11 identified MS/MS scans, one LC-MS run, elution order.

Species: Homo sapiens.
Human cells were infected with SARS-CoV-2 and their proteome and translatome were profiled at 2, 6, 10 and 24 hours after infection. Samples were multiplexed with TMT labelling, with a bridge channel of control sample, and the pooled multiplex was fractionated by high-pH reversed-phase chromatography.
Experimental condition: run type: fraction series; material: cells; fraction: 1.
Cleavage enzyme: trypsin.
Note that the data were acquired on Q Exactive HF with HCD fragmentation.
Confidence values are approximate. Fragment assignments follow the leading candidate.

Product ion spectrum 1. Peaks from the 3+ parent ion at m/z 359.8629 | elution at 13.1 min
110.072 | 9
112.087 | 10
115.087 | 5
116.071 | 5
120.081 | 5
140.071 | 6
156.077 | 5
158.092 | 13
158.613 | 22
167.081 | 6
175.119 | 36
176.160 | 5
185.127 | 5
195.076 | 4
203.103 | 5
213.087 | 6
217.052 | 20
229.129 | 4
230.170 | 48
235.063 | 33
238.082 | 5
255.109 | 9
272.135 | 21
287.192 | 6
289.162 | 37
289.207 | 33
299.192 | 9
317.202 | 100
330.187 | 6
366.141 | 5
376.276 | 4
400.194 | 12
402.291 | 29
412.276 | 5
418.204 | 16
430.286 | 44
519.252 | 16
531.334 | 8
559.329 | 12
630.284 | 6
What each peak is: 112.087 = Imm-R-NH3; 158.092 = y1-NH3; 175.119 = y1; 230.170 = whole tag; 272.135 = y2-NH3; 289.162 = y2; 289.207 = a1; 317.202 = b1; 400.194 = y3-H2O; 402.291 = a2; 412.276 = b2-H2O; 418.204 = y3; 430.286 = b2; 519.252 = y4; 531.334 = a3; 559.329 = b3; 630.284 = y5-H2O
Best hit: [+229.1629]-SLETENR, 0.99
Mass error: +0.4 ppm; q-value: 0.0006; Protein's organism: Homo sapiens

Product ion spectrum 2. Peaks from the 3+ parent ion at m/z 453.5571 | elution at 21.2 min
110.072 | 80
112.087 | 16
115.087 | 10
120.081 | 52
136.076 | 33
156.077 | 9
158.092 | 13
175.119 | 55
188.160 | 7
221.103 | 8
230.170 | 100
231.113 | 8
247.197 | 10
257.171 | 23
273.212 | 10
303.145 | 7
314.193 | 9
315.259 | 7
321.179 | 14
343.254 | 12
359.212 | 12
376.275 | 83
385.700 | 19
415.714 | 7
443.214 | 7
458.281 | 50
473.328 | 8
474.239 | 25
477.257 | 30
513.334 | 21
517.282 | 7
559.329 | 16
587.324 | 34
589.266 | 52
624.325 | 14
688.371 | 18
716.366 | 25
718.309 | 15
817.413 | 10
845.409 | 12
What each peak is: 112.087 = Imm-R-NH3; 120.081 = Imm-F; 136.076 = Imm-Y; 158.092 = y1-NH3; 175.119 = y1; 230.170 = whole tag; 314.193 = y2-NH3; 321.179 = y4^2+; 359.212 = b1; 385.700 = y5^2+; 443.214 = y6^2+; 474.239 = b2; 477.257 = y3-NH3; 589.266 = b3; 624.325 = y4-NH3; 718.309 = b4
Best hit: [+229.1629]-EDDEFYRR, 0.99
Mass error: +2.2 ppm; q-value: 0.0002; Protein's organism: Homo sapiens

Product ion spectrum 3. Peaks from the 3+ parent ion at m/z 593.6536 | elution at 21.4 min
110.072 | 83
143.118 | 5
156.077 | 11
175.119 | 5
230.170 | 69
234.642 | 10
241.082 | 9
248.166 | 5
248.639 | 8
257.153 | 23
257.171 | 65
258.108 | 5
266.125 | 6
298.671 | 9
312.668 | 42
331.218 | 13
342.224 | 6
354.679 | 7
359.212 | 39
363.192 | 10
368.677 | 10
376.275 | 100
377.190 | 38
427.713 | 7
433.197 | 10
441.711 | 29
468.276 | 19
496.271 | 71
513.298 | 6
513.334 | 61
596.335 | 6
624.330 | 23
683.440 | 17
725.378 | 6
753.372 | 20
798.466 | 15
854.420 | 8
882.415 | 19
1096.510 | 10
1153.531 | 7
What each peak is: 110.072 = Imm-H; 230.170 = whole tag; 248.639 = b2^2+; 257.171 = y2^2+; 258.108 = internal QE; 266.125 = internal HQ; 312.668 = b3^2+; 331.218 = a1; 342.224 = y4^2+; 359.212 = b1; 368.677 = b4-NH3^2+; 376.275 = y1; 377.190 = b4^2+; 433.197 = b5-NH3^2+; 441.711 = b5^2+; 468.276 = a2; 496.271 = b2; 513.334 = y2; 596.335 = a3; 624.330 = b3; 683.440 = y4; 725.378 = a4; 753.372 = b4; 798.466 = y5; 854.420 = a5; 882.415 = b5; 1096.510 = b7; 1153.531 = b8
Best hit: [+229.1629]-EHQEEVDGLHK[+229.1629], 0.99
Mass error: +1.4 ppm; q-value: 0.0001; Protein's organism: Homo sapiens

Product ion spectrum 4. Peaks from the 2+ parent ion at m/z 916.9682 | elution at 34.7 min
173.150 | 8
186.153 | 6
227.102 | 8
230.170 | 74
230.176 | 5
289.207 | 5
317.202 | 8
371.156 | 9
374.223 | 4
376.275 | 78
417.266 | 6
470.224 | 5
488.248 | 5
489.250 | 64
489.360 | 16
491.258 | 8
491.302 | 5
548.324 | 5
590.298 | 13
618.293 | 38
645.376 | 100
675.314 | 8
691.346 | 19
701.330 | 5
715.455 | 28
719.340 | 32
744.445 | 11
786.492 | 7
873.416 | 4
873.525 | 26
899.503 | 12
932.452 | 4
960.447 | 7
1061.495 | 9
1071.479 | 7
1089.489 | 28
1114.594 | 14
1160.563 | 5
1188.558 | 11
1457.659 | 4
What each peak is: 230.170 = whole tag; 289.207 = a1; 317.202 = b1; 371.156 = internal PGSE; 374.223 = b2; 376.275 = y1; 470.224 = internal PGSEV; 489.250 = b3; 491.302 = y2; 548.324 = y3; 590.298 = a4; 618.293 = b4; 645.376 = y4; 691.346 = a5; 701.330 = b5-H2O; 719.340 = b5; 744.445 = y5; 873.416 = b7; 932.452 = a8; 960.447 = b8; 1061.495 = a9; 1071.479 = b9-H2O; 1089.489 = b9; 1114.594 = y9; 1160.563 = a10; 1188.558 = b10; 1457.659 = b13
Best hit: [+229.1629]-SGDETPGSEVPGDK[+229.1629], 0.99
Mass error: +0.7 ppm; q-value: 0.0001; Protein's organism: Homo sapiens

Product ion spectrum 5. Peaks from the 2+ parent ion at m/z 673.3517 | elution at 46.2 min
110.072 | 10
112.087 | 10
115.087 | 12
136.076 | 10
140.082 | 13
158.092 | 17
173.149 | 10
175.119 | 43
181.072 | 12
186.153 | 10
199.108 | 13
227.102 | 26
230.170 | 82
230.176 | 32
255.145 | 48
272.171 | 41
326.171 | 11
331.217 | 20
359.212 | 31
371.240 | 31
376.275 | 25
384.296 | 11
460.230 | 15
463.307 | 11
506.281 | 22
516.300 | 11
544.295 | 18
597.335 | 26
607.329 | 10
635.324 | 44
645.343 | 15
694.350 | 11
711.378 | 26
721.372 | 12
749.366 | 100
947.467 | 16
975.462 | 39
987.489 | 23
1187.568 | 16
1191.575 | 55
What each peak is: 112.087 = Imm-R-NH3; 158.092 = y1-NH3; 175.119 = y1; 199.108 = internal PE-CO; 227.102 = internal PE; 230.170 = whole tag; 255.145 = y2-NH3; 272.171 = y2; 326.171 = internal PEV; 331.217 = a1; 359.212 = b1; 371.240 = y3; 506.281 = b2; 597.335 = y5; 607.329 = a3; 635.324 = b3; 694.350 = y6-NH3; 711.378 = y6; 721.372 = a4; 749.366 = b4; 947.467 = a6; 975.462 = b6; 987.489 = y8
Best hit: [+229.1629]-EFENPEVPR, 0.99
Mass error: +0.9 ppm; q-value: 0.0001; Protein's organism: Homo sapiens

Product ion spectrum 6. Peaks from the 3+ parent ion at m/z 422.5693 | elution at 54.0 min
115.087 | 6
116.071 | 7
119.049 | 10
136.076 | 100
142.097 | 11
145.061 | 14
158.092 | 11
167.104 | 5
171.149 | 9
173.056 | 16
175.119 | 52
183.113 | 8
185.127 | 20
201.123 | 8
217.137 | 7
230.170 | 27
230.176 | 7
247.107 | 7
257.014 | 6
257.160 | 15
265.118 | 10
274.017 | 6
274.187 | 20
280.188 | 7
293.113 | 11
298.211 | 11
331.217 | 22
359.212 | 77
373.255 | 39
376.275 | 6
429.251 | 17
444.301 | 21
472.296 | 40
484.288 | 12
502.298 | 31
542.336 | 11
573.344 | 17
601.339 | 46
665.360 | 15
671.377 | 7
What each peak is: 136.076 = Imm-Y; 158.092 = y1-NH3; 175.119 = y1; 230.170 = whole tag; 257.160 = y2-NH3; 265.118 = internal EY-CO; 274.187 = y2; 293.113 = internal EY; 331.217 = a1; 359.212 = b1; 373.255 = y3; 444.301 = a2; 472.296 = b2; 484.288 = y4-H2O; 502.298 = y4; 573.344 = a3; 601.339 = b3; 665.360 = y5
Best hit: [+229.1629]-EIEYEVVR, 0.99
Mass error: -0.4 ppm; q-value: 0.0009

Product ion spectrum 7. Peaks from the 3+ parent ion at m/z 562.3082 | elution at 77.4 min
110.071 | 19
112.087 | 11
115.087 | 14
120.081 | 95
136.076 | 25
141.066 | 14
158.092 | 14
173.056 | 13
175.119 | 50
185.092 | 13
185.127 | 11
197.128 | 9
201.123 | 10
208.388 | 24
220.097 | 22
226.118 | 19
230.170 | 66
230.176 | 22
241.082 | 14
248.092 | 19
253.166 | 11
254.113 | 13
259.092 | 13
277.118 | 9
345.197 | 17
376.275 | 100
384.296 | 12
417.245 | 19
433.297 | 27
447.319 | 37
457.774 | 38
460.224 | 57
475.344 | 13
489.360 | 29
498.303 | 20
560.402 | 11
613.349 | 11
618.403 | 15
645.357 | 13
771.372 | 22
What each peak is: 112.087 = Imm-R-NH3; 158.092 = y1-NH3; 175.119 = y1; 230.170 = whole tag; 345.197 = b1; 417.245 = y3; 457.774 = y7^2+; 460.224 = b2; 498.303 = internal DLRL; 613.349 = y10^2+; 645.357 = y5; 771.372 = b5
Best hit: [+229.1629]-DDPVDLRLDIER, 0.99
Mass error: +2.0 ppm; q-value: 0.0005; Protein's organism: Homo sapiens

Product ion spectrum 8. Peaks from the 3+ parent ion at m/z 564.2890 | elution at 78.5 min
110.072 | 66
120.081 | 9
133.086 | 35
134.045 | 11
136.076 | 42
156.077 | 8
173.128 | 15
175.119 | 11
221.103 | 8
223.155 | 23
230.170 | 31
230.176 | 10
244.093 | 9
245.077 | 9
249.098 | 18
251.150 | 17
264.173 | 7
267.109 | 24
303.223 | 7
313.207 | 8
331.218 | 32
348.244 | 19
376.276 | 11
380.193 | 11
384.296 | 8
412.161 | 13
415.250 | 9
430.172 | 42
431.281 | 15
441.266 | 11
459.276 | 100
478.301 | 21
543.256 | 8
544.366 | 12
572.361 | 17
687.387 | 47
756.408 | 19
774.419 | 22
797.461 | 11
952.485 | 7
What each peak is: 110.072 = Imm-H; 134.045 = y1; 136.076 = Imm-Y; 223.155 = internal HI-CO; 230.170 = whole tag; 244.093 = y2-H2O; 245.077 = y2-NH3; 249.098 = internal EH-H2O; 251.150 = internal HI; 267.109 = internal EH; 303.223 = a1; 331.218 = b1; 380.193 = internal EHI; 412.161 = internal YEH-H2O; 430.172 = internal YEH; 431.281 = a2; 441.266 = b2-H2O; 459.276 = b2; 543.256 = internal LYEH; 544.366 = a3; 572.361 = b3; 687.387 = b4; 756.408 = b5-H2O; 774.419 = b5
Best hit: [+229.1629]-TQIDSLYEHIQD, 0.99
Mass error: +2.3 ppm; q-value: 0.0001; Protein's organism: Homo sapiens

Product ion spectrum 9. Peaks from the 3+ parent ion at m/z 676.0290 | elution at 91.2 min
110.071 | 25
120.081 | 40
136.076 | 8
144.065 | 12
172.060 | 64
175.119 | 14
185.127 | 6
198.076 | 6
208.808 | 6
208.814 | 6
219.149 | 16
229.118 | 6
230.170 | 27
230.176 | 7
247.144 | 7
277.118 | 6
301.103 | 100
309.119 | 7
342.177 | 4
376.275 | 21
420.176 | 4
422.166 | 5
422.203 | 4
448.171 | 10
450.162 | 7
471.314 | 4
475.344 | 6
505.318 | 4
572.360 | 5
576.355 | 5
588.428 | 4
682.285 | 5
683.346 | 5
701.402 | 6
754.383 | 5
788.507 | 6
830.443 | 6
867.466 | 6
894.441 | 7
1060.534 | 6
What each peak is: 110.071 = Imm-H; 175.119 = y1; 230.170 = whole tag; 342.177 = y5^2+; 471.314 = b2; 572.360 = b3; 683.346 = y5; 701.402 = b4; 754.383 = y6; 830.443 = b5; 867.466 = y7; 1060.534 = b7
Best hit: [+229.1629]-QLTEETEVLAHEIER, 0.99
Mass error: +3.5 ppm; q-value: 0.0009; Protein's organism: Homo sapiens

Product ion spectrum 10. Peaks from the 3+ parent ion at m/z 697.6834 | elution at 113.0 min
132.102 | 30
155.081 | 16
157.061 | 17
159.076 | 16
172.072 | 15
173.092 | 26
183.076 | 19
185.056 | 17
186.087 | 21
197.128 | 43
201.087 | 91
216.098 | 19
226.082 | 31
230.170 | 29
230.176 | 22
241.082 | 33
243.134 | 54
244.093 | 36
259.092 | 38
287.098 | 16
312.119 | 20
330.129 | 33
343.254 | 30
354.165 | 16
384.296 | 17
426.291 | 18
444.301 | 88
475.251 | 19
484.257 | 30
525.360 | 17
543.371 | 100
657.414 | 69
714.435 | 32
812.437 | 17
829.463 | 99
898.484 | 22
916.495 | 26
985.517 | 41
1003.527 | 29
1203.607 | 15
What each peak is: 132.102 = y1; 159.076 = internal SA; 172.072 = internal NG; 173.092 = internal AE-CO; 183.076 = internal AE-H2O; 186.087 = internal AN; 201.087 = internal AE; 216.098 = internal NE-CO; 226.082 = internal NE-H2O; 230.170 = whole tag; 241.082 = internal EE-H2O; 243.134 = y2-H2O; 244.093 = internal NE; 259.092 = internal EE; 287.098 = internal NGD; 312.119 = internal EAE-H2O; 330.129 = internal EAE; 343.254 = b1; 426.291 = b2-H2O; 444.301 = b2; 525.360 = b3-H2O; 543.371 = b3; 657.414 = b4; 714.435 = b5; 812.437 = b6-NH3; 829.463 = b6; 898.484 = b7-H2O; 916.495 = b7; 985.517 = b8-H2O; 1003.527 = b8; 1203.607 = b10
Best hit: [+229.1629]-ITVNGDSSAEAEELANEI, 0.99
Mass error: +3.1 ppm; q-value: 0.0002; Protein's organism: Homo sapiens

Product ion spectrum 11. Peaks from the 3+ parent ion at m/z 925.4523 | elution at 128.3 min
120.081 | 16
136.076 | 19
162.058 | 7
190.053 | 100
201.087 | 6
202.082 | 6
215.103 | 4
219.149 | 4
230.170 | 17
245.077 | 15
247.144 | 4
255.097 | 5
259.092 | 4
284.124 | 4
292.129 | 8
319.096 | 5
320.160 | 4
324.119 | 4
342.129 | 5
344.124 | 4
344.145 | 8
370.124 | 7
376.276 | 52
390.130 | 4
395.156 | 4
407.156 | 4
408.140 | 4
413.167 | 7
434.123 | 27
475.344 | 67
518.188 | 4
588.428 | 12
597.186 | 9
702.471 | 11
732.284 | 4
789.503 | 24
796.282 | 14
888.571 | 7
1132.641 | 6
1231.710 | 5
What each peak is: 120.081 = Imm-F; 136.076 = Imm-Y; 162.058 = a1; 190.053 = b1; 201.087 = internal AE; 202.082 = internal SN; 215.103 = internal VD; 219.149 = internal FV-CO; 230.170 = whole tag; 245.077 = internal ED; 247.144 = internal FV; 255.097 = b2-CH4SO; 259.092 = internal EE; 292.129 = internal YQ; 319.096 = b2; 320.160 = internal TAF; 344.145 = internal VDE; 370.124 = b3-CH4SO; 376.276 = y1; 390.130 = internal EDY-H2O; 407.156 = internal DYQ; 408.140 = internal EDY; 434.123 = b3; 475.344 = y2; 588.428 = y3; 597.186 = b4; 702.471 = y4; 732.284 = b6-CH4SO; 789.503 = y5; 796.282 = b6; 888.571 = y6; 1132.641 = y8; 1231.710 = y9
Best hit: [+42.0106]-M[+15.9949]EDYQAAEETAFVVDEVSNIVK[+229.1629], 0.99
Mass error: +5.2 ppm; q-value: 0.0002; Protein's organism: Homo sapiens